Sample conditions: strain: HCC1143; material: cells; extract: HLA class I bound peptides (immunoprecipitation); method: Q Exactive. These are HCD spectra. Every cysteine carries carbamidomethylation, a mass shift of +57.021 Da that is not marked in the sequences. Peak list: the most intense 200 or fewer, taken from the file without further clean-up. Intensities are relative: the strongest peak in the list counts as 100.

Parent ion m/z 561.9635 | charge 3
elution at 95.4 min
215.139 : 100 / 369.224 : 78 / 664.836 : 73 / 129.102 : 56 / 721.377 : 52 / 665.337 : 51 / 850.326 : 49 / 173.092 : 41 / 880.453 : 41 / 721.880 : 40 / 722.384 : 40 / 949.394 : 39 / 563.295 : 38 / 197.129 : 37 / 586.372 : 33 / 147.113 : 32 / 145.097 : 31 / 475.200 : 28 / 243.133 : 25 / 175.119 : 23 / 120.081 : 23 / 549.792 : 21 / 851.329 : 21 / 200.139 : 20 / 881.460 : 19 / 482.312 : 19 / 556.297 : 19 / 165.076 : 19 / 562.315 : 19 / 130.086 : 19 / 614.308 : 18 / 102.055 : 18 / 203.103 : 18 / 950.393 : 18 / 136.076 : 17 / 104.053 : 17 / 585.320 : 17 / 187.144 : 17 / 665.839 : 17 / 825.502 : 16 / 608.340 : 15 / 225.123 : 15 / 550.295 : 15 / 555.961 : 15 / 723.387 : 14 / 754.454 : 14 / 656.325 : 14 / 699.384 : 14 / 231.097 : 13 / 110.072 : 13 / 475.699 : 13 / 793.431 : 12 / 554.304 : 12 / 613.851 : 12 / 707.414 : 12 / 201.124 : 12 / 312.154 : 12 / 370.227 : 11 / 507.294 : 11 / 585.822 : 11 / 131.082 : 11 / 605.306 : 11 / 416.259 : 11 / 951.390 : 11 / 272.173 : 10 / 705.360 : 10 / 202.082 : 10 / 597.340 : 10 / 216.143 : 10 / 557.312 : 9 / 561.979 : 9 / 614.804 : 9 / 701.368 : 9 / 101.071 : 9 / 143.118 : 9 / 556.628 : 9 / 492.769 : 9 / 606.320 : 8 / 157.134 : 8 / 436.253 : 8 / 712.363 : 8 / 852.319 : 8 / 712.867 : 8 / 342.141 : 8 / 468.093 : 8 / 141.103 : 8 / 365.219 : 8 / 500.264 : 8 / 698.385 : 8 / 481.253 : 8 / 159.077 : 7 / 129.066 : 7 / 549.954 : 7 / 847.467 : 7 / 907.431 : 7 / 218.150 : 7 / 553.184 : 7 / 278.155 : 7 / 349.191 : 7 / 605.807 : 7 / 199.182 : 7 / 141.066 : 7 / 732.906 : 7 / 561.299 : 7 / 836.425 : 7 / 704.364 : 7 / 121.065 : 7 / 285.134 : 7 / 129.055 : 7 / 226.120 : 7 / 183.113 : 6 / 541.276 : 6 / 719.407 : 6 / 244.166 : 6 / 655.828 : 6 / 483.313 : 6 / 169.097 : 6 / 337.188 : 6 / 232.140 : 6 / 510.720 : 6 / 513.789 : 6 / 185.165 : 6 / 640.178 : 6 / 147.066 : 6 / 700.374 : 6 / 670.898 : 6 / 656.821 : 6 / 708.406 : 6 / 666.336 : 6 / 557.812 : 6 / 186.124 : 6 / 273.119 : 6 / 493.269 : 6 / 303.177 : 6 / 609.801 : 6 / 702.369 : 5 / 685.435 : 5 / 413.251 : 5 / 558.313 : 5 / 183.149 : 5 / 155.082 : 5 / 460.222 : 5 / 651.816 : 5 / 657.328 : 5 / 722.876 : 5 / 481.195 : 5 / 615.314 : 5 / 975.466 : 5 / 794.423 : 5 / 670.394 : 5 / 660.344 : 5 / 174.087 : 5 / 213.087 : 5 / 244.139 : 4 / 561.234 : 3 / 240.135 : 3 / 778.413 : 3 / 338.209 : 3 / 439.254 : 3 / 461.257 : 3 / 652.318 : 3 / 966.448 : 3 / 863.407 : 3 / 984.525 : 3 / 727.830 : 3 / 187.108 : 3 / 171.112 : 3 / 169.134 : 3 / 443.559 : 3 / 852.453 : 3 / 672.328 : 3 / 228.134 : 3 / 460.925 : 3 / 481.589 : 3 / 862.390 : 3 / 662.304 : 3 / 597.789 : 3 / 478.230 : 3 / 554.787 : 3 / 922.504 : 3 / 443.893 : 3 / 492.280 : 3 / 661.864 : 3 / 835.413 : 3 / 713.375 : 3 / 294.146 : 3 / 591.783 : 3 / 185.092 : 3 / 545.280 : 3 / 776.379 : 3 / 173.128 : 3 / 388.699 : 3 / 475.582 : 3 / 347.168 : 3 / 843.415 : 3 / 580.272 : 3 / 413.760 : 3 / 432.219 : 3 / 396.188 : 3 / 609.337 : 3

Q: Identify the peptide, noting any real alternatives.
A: ELLTENHQLKEAMK (confidence 0.99)

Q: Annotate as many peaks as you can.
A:
imm Q 101.07
a1 102.06
imm M 104.05
imm H 110.07
y1-H2O 129.10
y1-NH3 130.09
y1 147.11
a2 215.14
a2 iso1 216.14
b2-H2O 225.12
b2 243.13
b2 iso1 244.14
y2 278.16
b3-H2O 338.21
y3 349.19
b4-H2O 439.25
y11+++ 443.56
y11+++ iso1 443.89
y4-H2O 460.22
y4 478.23
y12+++ 481.25
y12+++ iso1 481.59
y8++ 492.77
y8++ iso1 493.27
y9-NH3++ 541.28
y9++ 549.79
y9++ iso1 550.30
precursor-H2O+++ 555.96
precursor-NH3+++ 556.30
precursor-NH3+++ iso1 556.63
y10-H2O++ 605.31
y10-H2O++ iso1 605.81
y5 606.32
y10++ 614.31
y10++ iso1 614.80
y11-H2O++ 655.83
y11-NH3++ 656.33
y11-NH3++ iso1 656.82
y11-NH3++ iso2 657.33
y11++ 664.84
y11++ iso1 665.34
y11++ iso2 665.84
y11++ iso3 666.34
y12-H2O++ 712.36
y12-H2O++ iso1 712.87
y12-H2O++ iso2 713.38
y6 719.41
y12++ 721.38
y12++ iso1 721.88
y12++ iso2 722.38
y7 847.47
y8 984.53